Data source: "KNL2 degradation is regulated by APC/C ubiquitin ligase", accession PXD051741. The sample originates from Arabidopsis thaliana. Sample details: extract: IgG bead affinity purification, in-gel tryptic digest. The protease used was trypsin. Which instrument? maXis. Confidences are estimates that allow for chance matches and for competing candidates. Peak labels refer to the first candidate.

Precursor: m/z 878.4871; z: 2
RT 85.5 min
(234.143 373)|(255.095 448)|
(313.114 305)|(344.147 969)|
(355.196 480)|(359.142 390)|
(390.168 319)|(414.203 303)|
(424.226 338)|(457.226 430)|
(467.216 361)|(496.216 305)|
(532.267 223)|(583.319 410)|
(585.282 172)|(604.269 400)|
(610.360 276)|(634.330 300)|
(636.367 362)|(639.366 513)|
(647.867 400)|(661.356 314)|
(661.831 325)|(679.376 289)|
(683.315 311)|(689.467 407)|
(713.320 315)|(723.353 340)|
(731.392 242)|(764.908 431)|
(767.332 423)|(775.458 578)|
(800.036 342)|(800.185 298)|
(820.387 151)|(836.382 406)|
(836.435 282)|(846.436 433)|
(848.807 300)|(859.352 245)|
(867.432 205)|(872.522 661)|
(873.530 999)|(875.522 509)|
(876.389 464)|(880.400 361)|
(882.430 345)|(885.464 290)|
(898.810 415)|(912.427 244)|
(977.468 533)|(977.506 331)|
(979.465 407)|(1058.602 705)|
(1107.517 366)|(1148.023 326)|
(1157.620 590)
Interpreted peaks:
| m/z | ion |
|---|---|
| 234.143 | y2 |
| 775.458 | y7 |
| 872.522 | y8 |
| 1058.602 | y9 |
| 344.147 | b3 |
| 457.226 | b4 |
| 867.432 | b7-NH3 |
Candidate sequences:
1. DLDLIQWPPFLLASK, 0.90
Elemental formula: C85H130N18O22
Monoisotopic mass: 1754.9607 Da
Precursor error: -0.6 ppm
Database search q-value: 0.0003
Observed mass: 1754.960 Da
Order not shown by the fragments: D1-D3, I5-Q6, P9-A13, S14-K15